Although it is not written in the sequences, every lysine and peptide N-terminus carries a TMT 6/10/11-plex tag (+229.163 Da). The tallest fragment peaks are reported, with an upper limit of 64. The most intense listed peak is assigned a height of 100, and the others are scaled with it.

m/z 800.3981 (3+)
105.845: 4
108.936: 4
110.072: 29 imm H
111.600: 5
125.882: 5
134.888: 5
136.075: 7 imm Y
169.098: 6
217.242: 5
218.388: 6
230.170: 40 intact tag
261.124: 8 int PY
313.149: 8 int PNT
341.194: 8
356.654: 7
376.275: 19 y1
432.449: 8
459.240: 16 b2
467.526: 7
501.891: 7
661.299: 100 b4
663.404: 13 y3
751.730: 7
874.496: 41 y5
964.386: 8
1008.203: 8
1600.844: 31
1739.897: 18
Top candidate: NDSDPPYGQQGHPNTWK
Confidence: high
Elemental formula: C100[13C]8H157N27[15N]2O33 | Theoretical neutral mass: 2398.1708 Da | Bond coverage: 5 of 16 | Taxon: Canis lupus | Order not shown by the fragments: N1-D2, S3-D4, P5-H12, P13-N14, T15-W16

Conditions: The sample analysed here came from Canis lupus familiaris. The sample: strain: MDCK-II. Digestion protease: trypsin. The measurements were made on Orbitrap Fusion Lumos.